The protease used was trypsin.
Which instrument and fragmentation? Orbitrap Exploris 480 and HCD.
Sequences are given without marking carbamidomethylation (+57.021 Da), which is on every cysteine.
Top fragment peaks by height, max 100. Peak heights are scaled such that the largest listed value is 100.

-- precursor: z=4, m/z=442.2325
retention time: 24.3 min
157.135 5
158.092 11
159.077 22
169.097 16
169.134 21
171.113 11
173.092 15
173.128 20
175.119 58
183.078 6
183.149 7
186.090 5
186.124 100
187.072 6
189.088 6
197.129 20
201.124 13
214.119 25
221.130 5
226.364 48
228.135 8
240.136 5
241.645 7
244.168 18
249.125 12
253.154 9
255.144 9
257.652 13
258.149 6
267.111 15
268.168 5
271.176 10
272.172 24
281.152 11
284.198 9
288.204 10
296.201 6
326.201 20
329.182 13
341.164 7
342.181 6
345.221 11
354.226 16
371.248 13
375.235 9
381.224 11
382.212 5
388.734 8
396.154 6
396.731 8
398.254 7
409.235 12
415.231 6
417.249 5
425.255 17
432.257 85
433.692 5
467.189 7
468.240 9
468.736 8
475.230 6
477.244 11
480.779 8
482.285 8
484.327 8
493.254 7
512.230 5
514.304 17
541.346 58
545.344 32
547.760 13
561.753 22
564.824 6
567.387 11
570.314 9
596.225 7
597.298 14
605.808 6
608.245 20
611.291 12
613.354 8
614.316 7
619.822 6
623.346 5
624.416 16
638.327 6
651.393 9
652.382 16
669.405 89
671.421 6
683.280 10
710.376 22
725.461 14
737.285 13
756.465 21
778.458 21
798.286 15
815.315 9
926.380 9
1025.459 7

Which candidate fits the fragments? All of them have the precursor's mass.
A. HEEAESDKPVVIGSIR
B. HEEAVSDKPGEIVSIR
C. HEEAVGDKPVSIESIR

HEEAESDKPVVIGSIR, listed as A. Tally of matched b and y ions: 14 for A, 6 for B and 6 for C.

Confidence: secure, 99%
Fragment ions: 175.119 -> y1, 288.204 -> y2, 375.235 -> y3, 432.257 -> y4, 545.344 -> y5, 267.111 -> b2, 396.154 -> b3, 467.189 -> b4, 596.225 -> b5, 798.286 -> b7, 926.380 -> b8, 512.230 -> b9(2+), 561.753 -> b10(2+), 611.291 -> b11(2+), 158.092 -> y1-NH3, 271.176 -> y2-NH3, 415.231 -> y4-NH3, 725.461 -> y7-H2O